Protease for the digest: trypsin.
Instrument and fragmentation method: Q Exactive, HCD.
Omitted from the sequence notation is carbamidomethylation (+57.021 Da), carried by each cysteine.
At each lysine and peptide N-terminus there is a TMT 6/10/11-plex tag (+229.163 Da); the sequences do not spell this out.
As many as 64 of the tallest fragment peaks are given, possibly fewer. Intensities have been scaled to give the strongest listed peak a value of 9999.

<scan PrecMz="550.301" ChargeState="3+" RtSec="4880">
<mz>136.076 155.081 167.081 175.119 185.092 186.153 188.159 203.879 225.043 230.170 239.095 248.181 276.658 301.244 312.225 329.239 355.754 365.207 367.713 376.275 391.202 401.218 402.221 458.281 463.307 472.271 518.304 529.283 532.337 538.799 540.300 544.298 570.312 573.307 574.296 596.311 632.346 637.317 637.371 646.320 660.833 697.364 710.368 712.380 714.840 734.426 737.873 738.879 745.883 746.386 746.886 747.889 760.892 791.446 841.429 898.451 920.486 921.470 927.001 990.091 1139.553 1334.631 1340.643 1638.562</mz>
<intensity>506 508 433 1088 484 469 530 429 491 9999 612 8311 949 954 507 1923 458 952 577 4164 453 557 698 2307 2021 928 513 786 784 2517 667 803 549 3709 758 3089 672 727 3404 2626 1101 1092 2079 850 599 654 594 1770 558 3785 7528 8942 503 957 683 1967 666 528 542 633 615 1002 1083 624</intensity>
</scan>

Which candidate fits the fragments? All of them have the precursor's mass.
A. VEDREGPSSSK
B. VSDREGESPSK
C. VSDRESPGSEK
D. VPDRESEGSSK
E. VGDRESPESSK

A, that is, VEDREGPSSSK. How many b and y ions does each candidate match? 15 for A, 5 for B, 5 for C, 5 for D and 5 for E.

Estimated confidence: high, 99%
Peak assignments:
- 230.170: cleaved tag
- 301.244: a1
- 329.239: b1
- 365.207: b4 2+
- 367.713: y5 2+
- 376.275: y1
- 458.281: b2
- 463.307: y2
- 538.799: y8 2+
- 544.298: precursor-H2O 3+
- 573.307: b3
- 596.311: y9 2+
- 637.317: b10 2+
- 637.371: y4
- 660.833: y10 2+
- 712.380: b4-NH3
- 734.426: y5
- 791.446: y6
- 841.429: b5-NH3
- 898.451: b6-NH3
- 920.486: y7